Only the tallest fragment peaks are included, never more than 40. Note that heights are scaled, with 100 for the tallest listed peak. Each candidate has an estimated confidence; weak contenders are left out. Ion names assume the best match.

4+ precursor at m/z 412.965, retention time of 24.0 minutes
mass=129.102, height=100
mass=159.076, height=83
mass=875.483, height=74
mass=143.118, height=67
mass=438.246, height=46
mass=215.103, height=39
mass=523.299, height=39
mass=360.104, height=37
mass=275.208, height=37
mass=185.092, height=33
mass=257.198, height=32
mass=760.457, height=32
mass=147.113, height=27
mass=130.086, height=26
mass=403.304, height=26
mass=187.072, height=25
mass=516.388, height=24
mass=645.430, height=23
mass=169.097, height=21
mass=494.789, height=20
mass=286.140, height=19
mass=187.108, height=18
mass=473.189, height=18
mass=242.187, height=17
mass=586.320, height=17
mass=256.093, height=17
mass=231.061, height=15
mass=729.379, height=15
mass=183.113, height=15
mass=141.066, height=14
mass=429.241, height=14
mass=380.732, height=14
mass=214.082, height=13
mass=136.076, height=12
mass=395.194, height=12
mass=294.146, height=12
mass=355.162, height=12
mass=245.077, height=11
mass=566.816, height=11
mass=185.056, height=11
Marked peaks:
| m/z | ion |
|---|---|
| 147.113 | y1+ |
| 275.208 | y2+ |
| 403.304 | y3+ |
| 516.388 | y4+ |
| 645.430 | y5+ |
| 760.457 | y6+ |
| 380.732 | y6++ |
| 875.483 | y7+ |
| 438.246 | y7++ |
| 494.789 | y8++ |
| 523.299 | y9++ |
| 566.816 | y10++ |
| 215.103 | b2+ |
| 286.140 | b3+ |
| 129.102 | y1-H2O+ |
| 130.086 | y1-NH3+ |
| 257.198 | y2-H2O+ |
| 429.241 | y7-H2O++ |
| 586.320 | y11-H2O++ |
| 355.162 | b4-H2O+ |
| 187.108 | a2+ |
| 141.066 | internal AS-H2O |
| 159.076 | internal AS |
| 187.072 | internal DA |
| 231.061 | internal DD |
| 242.187 | internal LK |
| 245.077 | internal DE |
| 360.104 | internal DDE |
| 473.189 | internal LDDE |
Leading candidate: VDASSGSGLDDELKKK
Probability correct: 99%
PTMs: none | Theoretical neutral mass: 1647.8315 Da | Bond coverage: 12 of 15 | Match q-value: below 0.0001 | Measured neutral mass: 1647.831 Da | Order taken from the database: V1-D2, S4-G6

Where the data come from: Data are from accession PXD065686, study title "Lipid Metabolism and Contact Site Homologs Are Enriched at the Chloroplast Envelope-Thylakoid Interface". The sample was obtained from Lathyrus oleraceus. Sample details: material: chloroplast membrane fraction; extract: sucrose gradient membrane fraction, in-gel tryptic digest. The sample was digested using trypsin. The spectra were recorded on Orbitrap Eclipse.